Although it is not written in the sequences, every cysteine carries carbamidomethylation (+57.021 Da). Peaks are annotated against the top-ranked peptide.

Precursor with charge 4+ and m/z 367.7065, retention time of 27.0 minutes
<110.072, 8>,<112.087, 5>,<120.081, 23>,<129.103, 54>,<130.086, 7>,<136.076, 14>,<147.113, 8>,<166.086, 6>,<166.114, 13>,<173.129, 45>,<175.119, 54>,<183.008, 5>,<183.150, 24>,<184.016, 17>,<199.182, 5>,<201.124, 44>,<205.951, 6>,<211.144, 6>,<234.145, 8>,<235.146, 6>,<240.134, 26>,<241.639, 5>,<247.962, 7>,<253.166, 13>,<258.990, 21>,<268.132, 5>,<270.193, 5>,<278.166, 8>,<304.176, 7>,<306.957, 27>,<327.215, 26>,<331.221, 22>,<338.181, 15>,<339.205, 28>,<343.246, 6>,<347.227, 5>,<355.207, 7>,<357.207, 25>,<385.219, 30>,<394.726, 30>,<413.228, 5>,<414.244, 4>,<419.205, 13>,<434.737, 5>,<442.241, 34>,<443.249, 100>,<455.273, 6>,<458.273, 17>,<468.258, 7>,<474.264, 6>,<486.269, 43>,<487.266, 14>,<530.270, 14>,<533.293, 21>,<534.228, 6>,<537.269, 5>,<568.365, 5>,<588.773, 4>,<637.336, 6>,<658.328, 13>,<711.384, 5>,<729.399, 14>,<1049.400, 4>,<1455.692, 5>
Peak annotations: 175.12 y1 +R, 331.22 y2 +R, 166.11 y2²⁺, 338.18 y5²⁺ +QSE, 394.73 y6²⁺ +L, 443.25 y7²⁺ +P, 385.22 b3 +DIR, 486.27 b4 +T, 530.27 y4-NH3, 658.33 y5-NH3, 434.74 y7-NH3²⁺, 533.29 y9-H2O²⁺, 468.26 b4-H2O, 201.12 a2, 458.27 a4, 339.21 PLQ internal, 355.21 RTP internal, 711.38 PLQSER internal, 112.09 R-NH3 immonium
Best match: DIRTPPLQSERR
Estimated probability: 99%
Other possibilities: n/a
Calculated monoisotopic mass: 1466.7954 Da; Cleavages seen: 7 of 11

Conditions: The sample under study is from Homo sapiens. Enzymatic digestion was performed using trypsin. Ions fragmented via HCD.